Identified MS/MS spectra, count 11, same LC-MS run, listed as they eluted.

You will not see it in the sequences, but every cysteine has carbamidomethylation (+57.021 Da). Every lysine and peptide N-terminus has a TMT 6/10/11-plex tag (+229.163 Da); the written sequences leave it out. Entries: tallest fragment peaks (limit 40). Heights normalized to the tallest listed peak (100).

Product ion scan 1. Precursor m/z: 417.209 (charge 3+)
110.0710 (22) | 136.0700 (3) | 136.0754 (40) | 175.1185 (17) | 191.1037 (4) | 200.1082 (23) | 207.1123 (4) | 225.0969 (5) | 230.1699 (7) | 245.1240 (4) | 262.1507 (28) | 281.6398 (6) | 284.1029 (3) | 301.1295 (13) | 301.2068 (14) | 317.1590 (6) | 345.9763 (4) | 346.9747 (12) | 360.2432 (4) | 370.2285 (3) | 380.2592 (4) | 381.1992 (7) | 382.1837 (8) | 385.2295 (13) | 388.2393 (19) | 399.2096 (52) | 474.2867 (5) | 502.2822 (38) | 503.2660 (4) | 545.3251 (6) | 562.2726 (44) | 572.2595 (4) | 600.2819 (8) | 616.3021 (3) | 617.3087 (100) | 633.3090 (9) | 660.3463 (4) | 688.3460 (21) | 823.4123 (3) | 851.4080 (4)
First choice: ASNDAYHSR, secure
Backbone bonds with an ion: 8 of 8; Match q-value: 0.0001; Observed mass: 1248.605 Da
Peaks accounted for:
y1 175.12
y2 262.15
y3 399.21
y3(2+) 200.11
y4 562.27
y4(2+) 281.64
y5 633.31
y5(2+) 317.16
b1 301.21
b2 388.24
b3 502.28
b4 617.31
b5 688.35
b6 851.41
y2-NH3 245.12
y3-H2O 381.20
y3-NH3 382.18
y3-H2O(2+) 191.10
b2-H2O 370.23
b4-NH3 600.28
a2 360.24
a3 474.29
a5 660.35
a6 823.41
internal HS 225.10
internal YH 301.13
imm. H 110.07
imm. Y 136.08
tag ion 230.17

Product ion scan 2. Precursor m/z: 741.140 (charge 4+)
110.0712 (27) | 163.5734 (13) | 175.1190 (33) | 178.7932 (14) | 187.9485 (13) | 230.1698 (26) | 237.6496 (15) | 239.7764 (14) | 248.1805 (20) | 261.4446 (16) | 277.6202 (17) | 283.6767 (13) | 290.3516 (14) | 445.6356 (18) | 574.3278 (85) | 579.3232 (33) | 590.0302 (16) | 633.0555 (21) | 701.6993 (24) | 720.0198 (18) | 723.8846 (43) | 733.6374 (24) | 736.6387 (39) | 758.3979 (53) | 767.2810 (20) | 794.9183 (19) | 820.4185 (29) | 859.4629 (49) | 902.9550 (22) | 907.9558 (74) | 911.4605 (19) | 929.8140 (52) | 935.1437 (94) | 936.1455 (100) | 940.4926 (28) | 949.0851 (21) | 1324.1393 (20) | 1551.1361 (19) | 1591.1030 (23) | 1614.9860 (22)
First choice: GSSGGSGAKPSDAASEAARPATSTLNR, probable
Backbone bonds with an ion: 7 of 26; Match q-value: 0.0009; Observed mass: 2960.531 Da
Peaks accounted for:
y1 175.12
y8 859.46
y11(2+) 579.32
y15(2+) 758.40
y18(2+) 907.96
b9(2+) 574.33
b12(2+) 723.88
b14(2+) 794.92
b16(2+) 902.96
b19(3+) 701.70
b23(3+) 820.42
b26(3+) 929.81
prec-H2O(4+) 736.64
tag ion 230.17

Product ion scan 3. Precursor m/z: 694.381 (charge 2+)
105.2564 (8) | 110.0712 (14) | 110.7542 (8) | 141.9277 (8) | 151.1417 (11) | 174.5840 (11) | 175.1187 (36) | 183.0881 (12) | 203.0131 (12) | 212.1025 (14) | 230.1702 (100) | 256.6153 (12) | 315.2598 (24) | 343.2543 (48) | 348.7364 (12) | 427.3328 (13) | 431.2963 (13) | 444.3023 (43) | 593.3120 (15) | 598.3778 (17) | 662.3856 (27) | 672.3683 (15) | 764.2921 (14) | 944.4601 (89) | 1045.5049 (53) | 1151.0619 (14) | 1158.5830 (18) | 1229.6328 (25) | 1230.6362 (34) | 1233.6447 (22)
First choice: ITPGPNFQER, probable
Backbone bonds with an ion: 4 of 9; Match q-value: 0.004; Observed mass: 1386.747 Da
Peaks accounted for:
y1 175.12
y8 944.46
y9 1045.50
b1 343.25
b2 444.30
b4 598.38
a1 315.26
internal PN 212.10
tag ion 230.17

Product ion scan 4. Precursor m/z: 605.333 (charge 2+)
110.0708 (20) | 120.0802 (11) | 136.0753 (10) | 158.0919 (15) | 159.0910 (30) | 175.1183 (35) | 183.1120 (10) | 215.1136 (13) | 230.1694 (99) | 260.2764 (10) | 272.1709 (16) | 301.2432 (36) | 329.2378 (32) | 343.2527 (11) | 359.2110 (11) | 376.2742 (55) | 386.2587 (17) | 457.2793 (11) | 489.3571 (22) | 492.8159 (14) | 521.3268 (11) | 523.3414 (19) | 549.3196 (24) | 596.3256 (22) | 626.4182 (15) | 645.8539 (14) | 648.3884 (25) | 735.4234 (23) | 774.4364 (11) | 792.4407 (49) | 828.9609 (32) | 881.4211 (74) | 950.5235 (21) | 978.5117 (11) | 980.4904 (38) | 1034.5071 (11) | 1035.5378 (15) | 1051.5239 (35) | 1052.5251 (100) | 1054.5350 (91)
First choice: VGYVSGWGR, secure
Backbone bonds with an ion: 8 of 8; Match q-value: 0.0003; Observed mass: 1208.651 Da
Peaks accounted for:
y1 175.12
y8 881.42
b1 329.24
b2 386.26
b3 549.32
b4 648.39
b5 735.42
b6 792.44
b7 978.51
b8 1035.54
y1-NH3 158.09
y2-NH3 215.11
b6-H2O 774.44
a1 301.24
a3 521.33
a7 950.52
prec-H2O(2+) 596.33
imm. Y 136.08
imm. W 159.09
tag ion 230.17

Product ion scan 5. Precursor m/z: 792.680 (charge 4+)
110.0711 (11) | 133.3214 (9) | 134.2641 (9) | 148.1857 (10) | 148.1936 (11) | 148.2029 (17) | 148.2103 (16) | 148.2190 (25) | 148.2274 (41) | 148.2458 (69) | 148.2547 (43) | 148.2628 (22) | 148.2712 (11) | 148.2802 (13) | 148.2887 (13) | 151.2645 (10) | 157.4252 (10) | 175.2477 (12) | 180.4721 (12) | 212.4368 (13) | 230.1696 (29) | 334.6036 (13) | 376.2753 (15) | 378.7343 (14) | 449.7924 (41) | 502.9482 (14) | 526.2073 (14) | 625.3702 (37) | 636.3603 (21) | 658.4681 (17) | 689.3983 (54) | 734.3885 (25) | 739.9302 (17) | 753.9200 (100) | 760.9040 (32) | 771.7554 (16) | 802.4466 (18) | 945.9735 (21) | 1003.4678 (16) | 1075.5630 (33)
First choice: AKPPPGGGEQEPPPPPTPQDVEMK, probable
Backbone bonds with an ion: 9 of 23; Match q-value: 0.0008; Observed mass: 3166.691 Da
Peaks accounted for:
y1 376.28
y3 636.36
y7 1075.56
y11(2+) 734.39
b2 658.47
b9(2+) 625.37
b10(2+) 689.40
b11(2+) 753.92
b12(2+) 802.45
tag ion 230.17

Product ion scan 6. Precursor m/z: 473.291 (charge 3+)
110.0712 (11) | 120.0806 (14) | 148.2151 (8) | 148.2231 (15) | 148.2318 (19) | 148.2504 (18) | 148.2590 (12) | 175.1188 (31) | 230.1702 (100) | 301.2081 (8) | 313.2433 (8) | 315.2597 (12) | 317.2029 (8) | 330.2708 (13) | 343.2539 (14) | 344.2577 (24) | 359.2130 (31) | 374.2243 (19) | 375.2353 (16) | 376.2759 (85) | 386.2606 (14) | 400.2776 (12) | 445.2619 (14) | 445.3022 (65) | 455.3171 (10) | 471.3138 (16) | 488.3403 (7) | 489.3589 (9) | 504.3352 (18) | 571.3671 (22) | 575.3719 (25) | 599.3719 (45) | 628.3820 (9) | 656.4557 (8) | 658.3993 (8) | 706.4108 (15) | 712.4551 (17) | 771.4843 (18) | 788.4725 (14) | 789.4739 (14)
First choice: AVAQLMAQK, secure
Backbone bonds with an ion: 8 of 8; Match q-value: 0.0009; Observed mass: 1416.851 Da
Peaks accounted for:
y1 376.28
y2 504.34
y3 575.37
y4 706.41
b1 301.21
b2 400.28
b3 471.31
b4 599.37
b5 712.46
tag ion 230.17

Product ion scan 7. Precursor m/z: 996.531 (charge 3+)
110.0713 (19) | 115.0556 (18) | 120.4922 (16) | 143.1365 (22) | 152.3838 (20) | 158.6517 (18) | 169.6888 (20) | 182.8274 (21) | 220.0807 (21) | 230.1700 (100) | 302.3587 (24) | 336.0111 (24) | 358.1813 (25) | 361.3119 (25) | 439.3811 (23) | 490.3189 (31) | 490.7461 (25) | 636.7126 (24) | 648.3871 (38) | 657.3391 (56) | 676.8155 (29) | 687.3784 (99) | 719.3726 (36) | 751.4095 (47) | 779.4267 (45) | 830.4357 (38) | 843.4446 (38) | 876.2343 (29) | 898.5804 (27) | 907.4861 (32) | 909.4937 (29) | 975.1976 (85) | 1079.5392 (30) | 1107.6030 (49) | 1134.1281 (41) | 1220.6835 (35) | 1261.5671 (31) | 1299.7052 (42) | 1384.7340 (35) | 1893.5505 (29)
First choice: M[Oxidation]QTDKPFDQTTISLQMGTNK, probable
Backbone bonds with an ion: 8 of 19; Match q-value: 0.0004; Observed mass: 2986.571 Da
Peaks accounted for:
y2 490.32
y4 648.39
y5 779.43
y6 907.49
y8 1107.60
y9 1220.68
y16(2+) 1134.13
b8(2+) 719.37
b4-CH4SO 657.34
prec-CH4SO(3+) 975.20
tag ion 230.17

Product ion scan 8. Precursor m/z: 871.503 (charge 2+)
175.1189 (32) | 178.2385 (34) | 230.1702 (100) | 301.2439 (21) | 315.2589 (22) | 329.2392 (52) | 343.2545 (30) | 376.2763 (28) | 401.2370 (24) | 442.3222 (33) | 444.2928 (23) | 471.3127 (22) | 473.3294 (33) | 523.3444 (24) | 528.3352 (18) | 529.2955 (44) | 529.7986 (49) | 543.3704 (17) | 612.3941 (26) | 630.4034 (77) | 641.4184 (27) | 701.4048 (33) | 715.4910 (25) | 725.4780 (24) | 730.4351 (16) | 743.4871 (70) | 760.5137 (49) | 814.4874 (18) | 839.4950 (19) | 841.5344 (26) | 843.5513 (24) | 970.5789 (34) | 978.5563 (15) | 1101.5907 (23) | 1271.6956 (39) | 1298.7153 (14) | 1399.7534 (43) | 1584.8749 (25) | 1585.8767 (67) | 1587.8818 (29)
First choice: IQGLTVEQAEAVVR, secure
Backbone bonds with an ion: 8 of 13; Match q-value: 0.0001; Observed mass: 1740.991 Da
Peaks accounted for:
y1 175.12
y4 444.29
y10 1101.59
y12 1271.70
y13 1399.75
b1 343.25
b2 471.31
b3 528.34
b4 641.42
b6 841.53
b7 970.58
b10 1298.72
a1 315.26
tag ion 230.17

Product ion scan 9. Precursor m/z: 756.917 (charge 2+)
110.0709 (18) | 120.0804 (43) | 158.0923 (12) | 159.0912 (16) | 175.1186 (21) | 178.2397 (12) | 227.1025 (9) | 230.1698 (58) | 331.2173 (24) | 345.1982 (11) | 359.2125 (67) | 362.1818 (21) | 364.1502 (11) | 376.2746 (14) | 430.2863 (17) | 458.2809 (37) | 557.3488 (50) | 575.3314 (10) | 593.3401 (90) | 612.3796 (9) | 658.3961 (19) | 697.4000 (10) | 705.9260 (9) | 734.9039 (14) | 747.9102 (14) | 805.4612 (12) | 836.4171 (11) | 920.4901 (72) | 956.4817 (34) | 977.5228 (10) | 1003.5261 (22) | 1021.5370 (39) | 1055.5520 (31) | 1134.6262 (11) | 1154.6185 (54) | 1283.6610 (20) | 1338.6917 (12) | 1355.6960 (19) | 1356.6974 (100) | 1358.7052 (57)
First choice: EVVTLRCNHR, secure
Backbone bonds with an ion: 5 of 9; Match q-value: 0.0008; Observed mass: 1511.819 Da
Peaks accounted for:
y1 175.12
y7 956.48
y8 1055.55
y9 1154.62
b1 359.21
b2 458.28
b3 557.35
b4 658.40
y1-NH3 158.09
a1 331.22
a2 430.29
prec-H2O(2+) 747.91
imm. H 110.07
tag ion 230.17

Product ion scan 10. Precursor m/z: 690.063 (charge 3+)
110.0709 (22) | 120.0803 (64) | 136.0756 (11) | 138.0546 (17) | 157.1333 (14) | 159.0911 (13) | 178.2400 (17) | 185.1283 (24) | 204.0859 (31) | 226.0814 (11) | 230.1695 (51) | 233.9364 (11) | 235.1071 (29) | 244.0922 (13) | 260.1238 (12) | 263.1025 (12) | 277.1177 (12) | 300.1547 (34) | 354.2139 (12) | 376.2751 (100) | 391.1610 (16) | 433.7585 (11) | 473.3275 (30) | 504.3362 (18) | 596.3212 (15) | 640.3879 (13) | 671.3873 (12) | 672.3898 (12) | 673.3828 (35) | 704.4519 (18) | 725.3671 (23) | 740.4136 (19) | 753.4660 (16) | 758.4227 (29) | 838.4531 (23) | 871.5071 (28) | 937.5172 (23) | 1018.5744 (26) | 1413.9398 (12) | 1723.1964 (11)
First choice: VNIDSIFIVLEAGVGHR, secure
Backbone bonds with an ion: 8 of 16; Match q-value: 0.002; Observed mass: 2067.167 Da
Peaks accounted for:
y6 596.32
y7 725.37
y8 838.45
y9 937.52
b4 671.39
b5 758.42
b6 871.51
b7 1018.57
b5-H2O 740.41
imm. H 110.07
imm. F 120.08
tag ion 230.17

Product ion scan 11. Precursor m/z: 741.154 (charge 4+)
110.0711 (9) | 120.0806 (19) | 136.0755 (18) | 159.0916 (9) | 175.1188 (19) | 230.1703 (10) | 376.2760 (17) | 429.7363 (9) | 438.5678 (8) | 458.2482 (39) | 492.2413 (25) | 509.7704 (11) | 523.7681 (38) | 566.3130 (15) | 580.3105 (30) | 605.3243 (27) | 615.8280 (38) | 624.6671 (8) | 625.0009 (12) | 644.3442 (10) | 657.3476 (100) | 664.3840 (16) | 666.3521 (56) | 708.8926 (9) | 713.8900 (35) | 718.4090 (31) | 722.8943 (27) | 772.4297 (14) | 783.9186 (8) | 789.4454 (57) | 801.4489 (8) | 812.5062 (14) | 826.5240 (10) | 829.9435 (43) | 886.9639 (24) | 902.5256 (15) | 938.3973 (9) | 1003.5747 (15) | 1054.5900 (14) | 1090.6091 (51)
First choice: YGTLHGGMIATLVDNVSTLALISTER, secure
Backbone bonds with an ion: 20 of 25; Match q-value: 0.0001; Observed mass: 2960.587 Da
Peaks accounted for:
y1 175.12
y4 492.24
y5 605.32
y6 718.41
y7 789.45
y8 902.53
y9 1003.57
y10 1090.61
b4 664.38
b5 801.45
b6(2+) 429.74
b7(2+) 458.25
b8(2+) 523.77
b9(2+) 580.31
b10(2+) 615.83
b11(2+) 666.35
b12(2+) 722.89
b13(2+) 772.43
b14(2+) 829.94
b15(2+) 886.96
b11-H2O(2+) 657.35
b12-H2O(2+) 713.89
imm. H 110.07
imm. Y 136.08
tag ion 230.17

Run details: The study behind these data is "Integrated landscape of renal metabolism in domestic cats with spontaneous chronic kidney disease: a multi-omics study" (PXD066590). Species: Felis catus. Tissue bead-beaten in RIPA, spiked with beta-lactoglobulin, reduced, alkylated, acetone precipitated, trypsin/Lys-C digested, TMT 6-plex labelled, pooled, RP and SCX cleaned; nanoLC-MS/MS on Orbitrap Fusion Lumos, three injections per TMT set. Recorded for this sample: material: kidney medulla. Proteolytic enzyme: trypsin. Instrument for these spectra: Orbitrap Fusion Lumos.